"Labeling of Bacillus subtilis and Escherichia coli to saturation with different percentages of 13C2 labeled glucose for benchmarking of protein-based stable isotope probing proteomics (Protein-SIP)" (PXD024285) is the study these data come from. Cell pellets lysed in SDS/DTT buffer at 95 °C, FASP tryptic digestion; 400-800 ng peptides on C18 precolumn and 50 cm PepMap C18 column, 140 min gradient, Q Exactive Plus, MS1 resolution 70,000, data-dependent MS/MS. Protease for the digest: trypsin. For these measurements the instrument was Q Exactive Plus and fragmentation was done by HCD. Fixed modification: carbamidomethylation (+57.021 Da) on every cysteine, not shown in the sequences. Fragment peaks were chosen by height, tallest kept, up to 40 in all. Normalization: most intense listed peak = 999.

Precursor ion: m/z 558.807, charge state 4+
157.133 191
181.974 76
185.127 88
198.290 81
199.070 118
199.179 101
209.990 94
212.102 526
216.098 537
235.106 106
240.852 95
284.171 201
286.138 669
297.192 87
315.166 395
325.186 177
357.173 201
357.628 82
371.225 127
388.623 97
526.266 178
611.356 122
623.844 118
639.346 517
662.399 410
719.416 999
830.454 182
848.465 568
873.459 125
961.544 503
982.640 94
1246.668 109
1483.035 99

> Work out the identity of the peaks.
y2 +HK 284.171; y6 662.399; y7 +G 719.416; y8 +E 848.465; y9 +I 961.544; y12 +GDI 1246.668; y12(2+) 623.844; b2 +TN 216.098; b3 +V 315.166; b5 +PN 526.266; b6 +I 639.346; b8 +YA 873.459; y8-H2O 830.454; b2-NH3 199.070; a6 611.356; internal AI-CO 157.133; internal AI 185.127; internal PN 212.102; internal YA 235.106; internal IGD 286.138; internal PNI 325.186

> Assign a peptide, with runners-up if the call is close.
TNVPNIYAIGDIIEGPPLAHK, 99%

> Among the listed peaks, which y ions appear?
y2, y6, y7, y8, y9 and y12.

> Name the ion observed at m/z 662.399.
Ion y6 is the peak at m/z 662.399: the last 6 residues (PPLAHK), charge 1+.

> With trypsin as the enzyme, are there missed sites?
None were missed.

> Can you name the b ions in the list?
b2, b3, b5, b6 and b8.